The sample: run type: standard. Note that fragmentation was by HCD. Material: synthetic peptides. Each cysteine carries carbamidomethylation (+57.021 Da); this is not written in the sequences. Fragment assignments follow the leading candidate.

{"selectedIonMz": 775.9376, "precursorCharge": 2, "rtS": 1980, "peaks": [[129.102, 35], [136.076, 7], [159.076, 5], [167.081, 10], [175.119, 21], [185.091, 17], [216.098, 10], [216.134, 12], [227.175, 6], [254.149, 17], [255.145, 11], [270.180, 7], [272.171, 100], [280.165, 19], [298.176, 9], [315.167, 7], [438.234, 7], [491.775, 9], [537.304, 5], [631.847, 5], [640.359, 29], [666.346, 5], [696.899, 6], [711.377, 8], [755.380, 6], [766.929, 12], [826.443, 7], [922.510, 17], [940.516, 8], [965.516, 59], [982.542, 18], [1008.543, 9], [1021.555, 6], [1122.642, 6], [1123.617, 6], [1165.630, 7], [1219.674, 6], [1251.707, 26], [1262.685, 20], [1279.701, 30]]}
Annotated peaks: {"159.076": "b2", "167.081": "internal PS-H2O", "175.119": "y1", "185.091": "internal PS", "254.149": "b3-H2O", "255.145": "y2-NH3", "272.171": "y2", "280.165": "internal SLP-H2O", "298.176": "internal SLP", "438.234": "b5-H2O", "491.775": "y8(2+)", "640.359": "b12(2+)", "696.899": "y12(2+)", "711.377": "internal PISRQE", "755.380": "y6-NH3", "766.929": "p-H2O(2+)", "965.516": "y8-NH3", "982.542": "y8", "1165.630": "y10-NH3", "1251.707": "a12", "1279.701": "b12"}
Top hit: ASLPSIPISRQEPR - 0.90
Calculated mass: 1549.8576 Da
Mass error: +1.9 ppm
Observed mass: 1549.861 Da
Residues whose order the peaks leave open: A1-S2, L3-I6, P7-E12